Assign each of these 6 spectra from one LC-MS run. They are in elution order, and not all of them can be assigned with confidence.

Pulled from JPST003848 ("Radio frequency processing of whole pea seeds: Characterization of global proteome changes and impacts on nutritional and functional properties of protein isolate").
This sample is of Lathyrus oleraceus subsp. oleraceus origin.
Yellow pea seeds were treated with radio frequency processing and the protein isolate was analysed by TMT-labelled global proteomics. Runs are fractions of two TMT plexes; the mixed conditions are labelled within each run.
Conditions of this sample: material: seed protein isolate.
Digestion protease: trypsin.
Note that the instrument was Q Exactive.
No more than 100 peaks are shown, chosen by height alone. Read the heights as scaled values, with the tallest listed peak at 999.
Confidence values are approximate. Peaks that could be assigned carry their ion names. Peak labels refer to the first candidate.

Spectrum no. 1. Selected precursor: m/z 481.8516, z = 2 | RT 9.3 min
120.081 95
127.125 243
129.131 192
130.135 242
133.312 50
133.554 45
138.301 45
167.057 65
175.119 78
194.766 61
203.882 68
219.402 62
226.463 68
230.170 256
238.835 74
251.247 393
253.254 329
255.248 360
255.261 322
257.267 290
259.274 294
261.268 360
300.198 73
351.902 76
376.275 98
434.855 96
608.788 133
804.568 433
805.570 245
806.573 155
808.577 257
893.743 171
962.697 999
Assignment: unidentified

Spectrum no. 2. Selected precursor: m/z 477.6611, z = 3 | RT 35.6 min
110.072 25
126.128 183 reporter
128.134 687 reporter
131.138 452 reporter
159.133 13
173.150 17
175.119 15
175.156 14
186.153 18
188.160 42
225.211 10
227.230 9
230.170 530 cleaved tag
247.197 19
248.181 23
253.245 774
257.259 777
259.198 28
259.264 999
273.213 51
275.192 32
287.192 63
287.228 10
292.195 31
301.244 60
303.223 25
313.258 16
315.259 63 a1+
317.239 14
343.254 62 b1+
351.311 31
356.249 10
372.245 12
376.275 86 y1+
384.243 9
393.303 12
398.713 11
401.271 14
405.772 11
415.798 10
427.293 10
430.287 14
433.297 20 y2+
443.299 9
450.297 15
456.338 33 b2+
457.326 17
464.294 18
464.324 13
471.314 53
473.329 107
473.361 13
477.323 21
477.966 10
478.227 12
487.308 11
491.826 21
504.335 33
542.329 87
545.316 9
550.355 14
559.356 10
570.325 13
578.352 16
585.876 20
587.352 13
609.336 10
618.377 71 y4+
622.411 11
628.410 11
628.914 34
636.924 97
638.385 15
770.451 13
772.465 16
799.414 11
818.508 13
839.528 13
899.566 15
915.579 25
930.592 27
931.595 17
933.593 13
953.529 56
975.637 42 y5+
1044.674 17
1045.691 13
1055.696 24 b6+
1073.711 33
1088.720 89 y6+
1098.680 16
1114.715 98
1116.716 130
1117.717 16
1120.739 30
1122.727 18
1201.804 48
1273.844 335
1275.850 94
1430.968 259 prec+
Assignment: [+229.1629]-LLK[+229.1629]QGGK[+229.1629]
Chance of being right: 0.60

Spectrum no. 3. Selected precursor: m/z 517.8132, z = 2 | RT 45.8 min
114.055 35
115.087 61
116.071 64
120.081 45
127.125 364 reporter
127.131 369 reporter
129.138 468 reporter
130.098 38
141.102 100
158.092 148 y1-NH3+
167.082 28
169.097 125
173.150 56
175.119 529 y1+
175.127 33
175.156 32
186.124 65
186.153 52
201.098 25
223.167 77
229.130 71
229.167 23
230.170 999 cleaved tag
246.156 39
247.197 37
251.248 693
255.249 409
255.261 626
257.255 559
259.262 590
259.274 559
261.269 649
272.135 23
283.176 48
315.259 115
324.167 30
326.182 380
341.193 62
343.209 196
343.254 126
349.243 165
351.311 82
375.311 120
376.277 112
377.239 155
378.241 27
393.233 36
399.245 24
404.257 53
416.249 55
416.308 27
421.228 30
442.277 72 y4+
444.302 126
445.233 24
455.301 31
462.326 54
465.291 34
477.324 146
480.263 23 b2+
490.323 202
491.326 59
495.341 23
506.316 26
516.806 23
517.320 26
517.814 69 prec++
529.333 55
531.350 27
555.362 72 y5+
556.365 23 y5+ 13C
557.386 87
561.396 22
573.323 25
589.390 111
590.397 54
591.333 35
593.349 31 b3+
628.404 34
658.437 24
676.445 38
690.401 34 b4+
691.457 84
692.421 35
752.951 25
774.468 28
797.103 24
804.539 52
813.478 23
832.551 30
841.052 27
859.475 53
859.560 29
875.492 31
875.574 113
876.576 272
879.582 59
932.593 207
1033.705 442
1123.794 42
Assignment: [+229.1629]-SYIPLGR
Chance of being right: 0.30
Other candidates: [+229.1629]-SYIPIGR (prob. 0.30)
I/L variants: identical fragment masses.

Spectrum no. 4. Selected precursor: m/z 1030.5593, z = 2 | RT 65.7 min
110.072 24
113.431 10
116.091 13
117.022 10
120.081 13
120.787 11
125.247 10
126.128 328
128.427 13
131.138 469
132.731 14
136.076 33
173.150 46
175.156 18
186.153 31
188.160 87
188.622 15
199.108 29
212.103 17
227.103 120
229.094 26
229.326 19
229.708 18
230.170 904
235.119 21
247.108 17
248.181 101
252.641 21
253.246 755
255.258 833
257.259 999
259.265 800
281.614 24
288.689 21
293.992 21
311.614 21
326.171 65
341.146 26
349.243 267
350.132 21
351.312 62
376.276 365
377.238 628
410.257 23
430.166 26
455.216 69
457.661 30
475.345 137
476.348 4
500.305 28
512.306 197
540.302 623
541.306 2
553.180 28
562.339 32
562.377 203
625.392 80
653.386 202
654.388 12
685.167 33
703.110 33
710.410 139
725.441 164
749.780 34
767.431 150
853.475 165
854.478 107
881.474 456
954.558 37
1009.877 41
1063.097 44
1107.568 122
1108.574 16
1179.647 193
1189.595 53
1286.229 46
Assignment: not identified

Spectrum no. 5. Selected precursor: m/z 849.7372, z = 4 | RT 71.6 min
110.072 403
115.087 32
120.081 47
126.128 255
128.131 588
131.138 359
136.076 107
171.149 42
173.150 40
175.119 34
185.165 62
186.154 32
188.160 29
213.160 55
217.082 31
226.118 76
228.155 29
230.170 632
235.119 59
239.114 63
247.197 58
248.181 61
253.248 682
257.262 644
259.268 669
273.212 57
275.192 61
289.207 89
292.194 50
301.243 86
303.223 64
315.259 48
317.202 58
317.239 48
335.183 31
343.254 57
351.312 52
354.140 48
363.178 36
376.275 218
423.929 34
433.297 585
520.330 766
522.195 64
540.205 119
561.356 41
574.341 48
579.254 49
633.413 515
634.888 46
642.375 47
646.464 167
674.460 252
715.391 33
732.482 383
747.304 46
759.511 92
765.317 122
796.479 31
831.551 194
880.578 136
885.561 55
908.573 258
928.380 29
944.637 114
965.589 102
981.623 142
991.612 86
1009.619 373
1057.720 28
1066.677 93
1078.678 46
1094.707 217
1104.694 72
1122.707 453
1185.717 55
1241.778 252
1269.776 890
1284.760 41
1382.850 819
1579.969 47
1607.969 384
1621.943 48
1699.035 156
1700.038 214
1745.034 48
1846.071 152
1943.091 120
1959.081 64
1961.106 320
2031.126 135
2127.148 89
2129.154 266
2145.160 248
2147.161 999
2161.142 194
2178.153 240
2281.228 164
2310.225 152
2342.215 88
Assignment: no peptide assigned

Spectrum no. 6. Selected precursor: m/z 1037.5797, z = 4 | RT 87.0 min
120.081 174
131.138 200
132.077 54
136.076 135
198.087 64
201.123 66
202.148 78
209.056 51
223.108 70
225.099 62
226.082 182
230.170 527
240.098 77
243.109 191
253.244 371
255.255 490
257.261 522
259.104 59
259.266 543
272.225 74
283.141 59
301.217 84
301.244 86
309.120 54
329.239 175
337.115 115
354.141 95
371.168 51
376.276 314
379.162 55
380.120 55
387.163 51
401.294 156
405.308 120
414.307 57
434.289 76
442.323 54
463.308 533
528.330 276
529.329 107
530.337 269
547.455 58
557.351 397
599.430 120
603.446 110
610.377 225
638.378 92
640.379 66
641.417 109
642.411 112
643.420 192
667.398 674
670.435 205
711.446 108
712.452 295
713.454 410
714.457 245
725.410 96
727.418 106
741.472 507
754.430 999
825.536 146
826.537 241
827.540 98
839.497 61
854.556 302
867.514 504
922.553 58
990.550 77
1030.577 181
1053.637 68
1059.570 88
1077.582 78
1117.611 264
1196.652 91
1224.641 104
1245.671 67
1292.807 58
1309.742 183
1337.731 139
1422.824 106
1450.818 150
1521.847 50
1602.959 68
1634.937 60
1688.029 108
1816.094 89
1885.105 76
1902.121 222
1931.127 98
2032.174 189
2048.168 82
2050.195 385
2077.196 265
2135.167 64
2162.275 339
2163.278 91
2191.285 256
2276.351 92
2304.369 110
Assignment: none found